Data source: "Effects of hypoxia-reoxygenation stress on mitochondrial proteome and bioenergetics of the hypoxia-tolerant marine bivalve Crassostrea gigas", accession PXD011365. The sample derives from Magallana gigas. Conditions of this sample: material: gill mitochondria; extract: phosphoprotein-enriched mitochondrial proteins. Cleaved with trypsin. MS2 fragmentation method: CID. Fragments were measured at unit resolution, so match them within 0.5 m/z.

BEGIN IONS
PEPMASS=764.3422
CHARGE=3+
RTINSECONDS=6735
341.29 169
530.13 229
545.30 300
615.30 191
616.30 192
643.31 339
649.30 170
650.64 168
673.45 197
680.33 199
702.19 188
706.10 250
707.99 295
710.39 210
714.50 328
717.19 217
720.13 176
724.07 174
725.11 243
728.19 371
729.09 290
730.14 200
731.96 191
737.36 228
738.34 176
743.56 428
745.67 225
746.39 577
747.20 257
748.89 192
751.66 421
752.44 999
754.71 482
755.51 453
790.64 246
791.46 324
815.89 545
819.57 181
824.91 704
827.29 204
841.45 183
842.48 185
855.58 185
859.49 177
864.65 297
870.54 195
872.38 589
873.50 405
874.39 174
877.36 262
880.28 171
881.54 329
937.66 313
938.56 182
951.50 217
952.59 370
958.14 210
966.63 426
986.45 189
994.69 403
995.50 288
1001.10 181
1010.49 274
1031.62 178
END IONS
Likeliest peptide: GEDDIISDGDNALVC(+57.02)TAEGSPR (fairly confident, 90%)
Mods: carbamidomethylation on C15
Chemical formula: C91H147N27O40S
Precursor error: +1.2 ppm
Bond coverage: 8 of 21
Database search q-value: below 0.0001
From protein: ATP-dependent (S)-NAD(P)H-hydrate dehydratase (A0A8W8LG65)
Organism: Magallana gigas
Measured neutral mass: 2290.005 Da
Order not shown by the fragments: G1-I5, S7-D8, G9-V14, E18-S20, P21-R22
Peak identities:
* 530.13 = b5
* 545.30 = y5
* 616.30 = y6
* 643.31 = b6
* 707.99 = b14^2
* 717.19 = y7
* 724.07 = y14^2
* 824.91 = y16^2
* 827.29 = b8-18
* 877.36 = y8
* 881.54 = y17^2
* 1010.49 = b20^2